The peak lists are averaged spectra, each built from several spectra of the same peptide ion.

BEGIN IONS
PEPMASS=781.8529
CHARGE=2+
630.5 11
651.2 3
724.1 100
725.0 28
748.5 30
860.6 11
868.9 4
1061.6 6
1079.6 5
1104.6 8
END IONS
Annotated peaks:
630.5  y5
860.6  y7
1104.6  y9
1061.6  b9-H3PO4
Hits:
1) KYS[Phospho]EDDDIIKEK: good, 85%
2) KY[Phospho]SEDDDIIKEK: speculative, 5%
Positional isomers that this scan does not fully resolve.
Modifications: phosphorylation on S3; Formula: C64H104N15O28P; Calculated monoisotopic mass: 1561.6913 Da; Intensity explained: 18%; Bonds covered: 3 of 11; Order not fixed by the main ion series: K1-S3, E4-D5, I8-K12

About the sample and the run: The sample originates from Plasmodium falciparum. Fragmentation technique: CID. Fragments were measured at unit resolution, so match them within 0.5 m/z.